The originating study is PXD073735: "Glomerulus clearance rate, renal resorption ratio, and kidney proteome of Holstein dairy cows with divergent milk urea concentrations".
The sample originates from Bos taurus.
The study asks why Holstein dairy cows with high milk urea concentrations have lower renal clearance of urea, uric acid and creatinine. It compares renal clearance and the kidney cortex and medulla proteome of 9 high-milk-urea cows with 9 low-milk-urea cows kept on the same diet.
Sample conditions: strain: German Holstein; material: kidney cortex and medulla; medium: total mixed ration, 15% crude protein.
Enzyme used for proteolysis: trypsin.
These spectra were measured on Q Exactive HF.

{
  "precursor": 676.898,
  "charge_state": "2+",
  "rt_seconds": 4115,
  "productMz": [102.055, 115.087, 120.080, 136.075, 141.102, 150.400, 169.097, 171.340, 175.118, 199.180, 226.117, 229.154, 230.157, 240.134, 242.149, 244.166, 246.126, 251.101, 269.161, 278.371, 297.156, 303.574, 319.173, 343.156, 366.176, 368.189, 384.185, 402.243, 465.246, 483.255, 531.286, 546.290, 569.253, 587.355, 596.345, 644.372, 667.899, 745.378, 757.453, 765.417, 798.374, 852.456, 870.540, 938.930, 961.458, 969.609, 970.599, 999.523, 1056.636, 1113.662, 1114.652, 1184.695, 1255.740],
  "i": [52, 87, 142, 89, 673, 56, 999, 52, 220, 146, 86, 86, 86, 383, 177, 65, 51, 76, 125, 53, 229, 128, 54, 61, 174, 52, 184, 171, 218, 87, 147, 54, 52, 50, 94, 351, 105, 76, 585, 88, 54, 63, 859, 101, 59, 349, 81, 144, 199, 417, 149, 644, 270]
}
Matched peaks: y1 +R (175.118), y3 +NL (402.243), y4 +E (531.286), y5 +L (644.372), y6 +L (757.453), y7 +I (870.540), y8 +V (969.609), y9 +S (1056.636), y10 +G (1113.662), y11 +A (1184.695), y12 +A (1255.740), b2 +PA (169.097), b3 +A (240.134), b4 +G (297.156), b5 +S (384.185), b6 +V (483.255), b7 +I (596.345), b5-H2O (366.176), b6-H2O (465.246), a2 (141.102), a4 (269.161), p-H2O^2 (667.899), imm E (102.055)
Peptide call: PAAGSVILLENLR - very strong
Modified residues: none | Elemental formula: C60H105N17O18 | Monoisotopic mass: 1351.7823 Da | Intensity explained: 75% | Cleavages seen: 11 of 12 | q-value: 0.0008 | Precursor neutral mass: 1351.781 Da | Specificity: one end was not made by the enzyme | Order not shown by the fragments: N11-L12